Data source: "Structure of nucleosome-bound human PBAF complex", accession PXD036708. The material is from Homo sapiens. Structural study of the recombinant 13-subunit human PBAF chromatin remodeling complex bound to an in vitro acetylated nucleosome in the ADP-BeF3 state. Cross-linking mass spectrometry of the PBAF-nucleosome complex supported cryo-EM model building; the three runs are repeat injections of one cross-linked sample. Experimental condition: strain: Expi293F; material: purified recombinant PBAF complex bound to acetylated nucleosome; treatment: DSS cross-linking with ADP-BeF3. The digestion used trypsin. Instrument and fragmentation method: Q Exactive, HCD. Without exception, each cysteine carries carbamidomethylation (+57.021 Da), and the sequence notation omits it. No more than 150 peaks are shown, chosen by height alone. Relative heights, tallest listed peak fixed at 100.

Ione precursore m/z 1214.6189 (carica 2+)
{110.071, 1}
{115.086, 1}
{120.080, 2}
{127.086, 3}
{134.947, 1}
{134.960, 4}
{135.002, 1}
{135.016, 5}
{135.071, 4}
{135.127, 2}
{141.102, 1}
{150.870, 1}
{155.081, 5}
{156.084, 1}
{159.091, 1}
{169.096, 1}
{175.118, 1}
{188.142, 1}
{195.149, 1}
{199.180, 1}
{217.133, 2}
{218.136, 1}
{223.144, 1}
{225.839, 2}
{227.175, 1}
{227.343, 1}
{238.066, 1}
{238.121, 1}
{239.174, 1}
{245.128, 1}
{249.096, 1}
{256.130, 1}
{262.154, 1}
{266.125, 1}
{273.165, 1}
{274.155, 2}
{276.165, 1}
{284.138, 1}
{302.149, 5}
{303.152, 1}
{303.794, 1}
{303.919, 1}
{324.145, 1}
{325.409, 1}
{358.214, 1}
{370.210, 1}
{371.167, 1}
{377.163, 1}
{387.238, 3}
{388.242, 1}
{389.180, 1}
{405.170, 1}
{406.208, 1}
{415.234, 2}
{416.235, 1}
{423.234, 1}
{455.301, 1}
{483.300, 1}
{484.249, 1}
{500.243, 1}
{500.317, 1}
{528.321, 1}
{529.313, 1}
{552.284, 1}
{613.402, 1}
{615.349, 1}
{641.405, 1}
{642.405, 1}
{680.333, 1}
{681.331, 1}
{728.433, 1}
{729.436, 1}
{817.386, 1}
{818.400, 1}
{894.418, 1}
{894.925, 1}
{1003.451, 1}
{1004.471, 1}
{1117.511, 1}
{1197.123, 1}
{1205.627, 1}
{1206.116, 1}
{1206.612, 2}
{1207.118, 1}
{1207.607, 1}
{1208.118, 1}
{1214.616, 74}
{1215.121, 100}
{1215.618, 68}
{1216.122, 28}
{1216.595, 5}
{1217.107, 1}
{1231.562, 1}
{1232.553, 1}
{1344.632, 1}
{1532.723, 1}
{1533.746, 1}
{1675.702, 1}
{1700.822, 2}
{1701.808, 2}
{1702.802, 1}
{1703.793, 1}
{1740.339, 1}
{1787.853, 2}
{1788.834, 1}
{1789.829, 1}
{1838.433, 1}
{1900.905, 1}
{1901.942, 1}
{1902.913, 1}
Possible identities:
1. GPFLIISPASTLNNWHQEFTR (firm, 99%)
Theoretical neutral mass: 2427.2335 Da; Mass error: -4.2 ppm; Intensity explained: 88%; Cleavages seen: 16 of 20; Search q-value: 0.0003; From protein: Chromatin-remodeling ATPase INO80 (INO80, Q9ULG1); Species: Homo sapiens; Neutral mass: 2427.223 Da; Specificity: one end was not made by the enzyme
Labelled peaks: imm(H) 110.071 | imm(F) 120.080 | a2 127.086 | int. PA-28 141.102 | b2 155.081 | b2 isotope 156.084 | imm(W) 159.091 | int. PA 169.096 | y1 175.118 | int. LI-28 199.180 | int. PF-28 217.133 | int. PF-28 isotope 218.136 | int. LI 227.175 | int. PF 245.128 | int. SPA 256.130 | int. HQ 266.125 | a3 274.155 | y2 276.165 | b3-18 284.138 | b3 302.149 | b3 isotope 303.152 | int. WH 324.145 | int. PFL 358.214 | a4 387.238 | a4 isotope 388.242 | y3-17 406.208 | b4 415.234 | b4 isotope 416.235 | y3 423.234 | b5 528.321 | y4 552.284 | a6 613.402 | b6 641.405 | b6 isotope 642.405 | y5 680.333 | y5 isotope 681.331 | b7 728.433 | b7 isotope 729.436 | y6 817.386 | y15^2+ 894.418 | y15^2+ isotope 894.925 | y8 1117.511 | p-18^2+ 1205.627 | p-17^2+ 1206.116 | p-17^2+ isotope 1206.612 | p-17^2+ 2nd isotope 1207.118 | p^2+ 1214.616 | p^2+ isotope 1215.121 | p^2+ 2nd isotope 1215.618 | p^2+ 3rd isotope 1216.122 | y9 1231.562 | y10 1344.632 | y12 1532.723 | y14 1700.822 | y15 1787.853 | y16 1900.905